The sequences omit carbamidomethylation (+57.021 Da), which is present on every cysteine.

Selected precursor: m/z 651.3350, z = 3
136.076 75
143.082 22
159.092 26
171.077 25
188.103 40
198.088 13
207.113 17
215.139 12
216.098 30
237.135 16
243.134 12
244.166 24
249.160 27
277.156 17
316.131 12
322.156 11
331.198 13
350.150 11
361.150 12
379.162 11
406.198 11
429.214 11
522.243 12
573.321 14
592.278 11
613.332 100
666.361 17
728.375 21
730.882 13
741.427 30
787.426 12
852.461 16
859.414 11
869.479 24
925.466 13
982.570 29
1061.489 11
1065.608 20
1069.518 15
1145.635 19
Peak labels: 244.166 -> y2 | 331.198 -> y3 | 613.332 -> y6 | 741.427 -> y7 | 869.479 -> y8 | 982.570 -> y9 | 1145.635 -> y10 | 573.321 -> y10++ | 666.361 -> y11++ | 730.882 -> y12++ | 787.426 -> y13++ | 216.098 -> b2 | 379.162 -> b3 | 852.461 -> y8-NH3 | 198.088 -> b2-H2O | 361.150 -> b3-H2O | 188.103 -> a2 | 215.139 -> internal LE-CO | 243.134 -> internal LE | 249.160 -> internal YL-CO | 277.156 -> internal YL | 316.131 -> internal EW | 322.156 -> internal WY-CO | 350.150 -> internal WY | 406.198 -> internal YLE | 429.214 -> internal LEW | 592.278 -> internal YLEW | 136.076 -> immonium Y | 159.092 -> immonium W
Plausible peptides:
* NTYLEWYLQKPGQSPK, almost certain
PTMs: none
Monoisotopic mass: 1950.9840 Da
Precursor mass error: -0.4 ppm
Bond coverage: 11 of 15
Neutral mass: 1950.983 Da
Termini: one end was not made by the enzyme
Order taken from the database: N1-T2, P11-Q13, P15-K16

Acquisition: Digestion protease: trypsin. Acquisition: HCD on Q Exactive HF.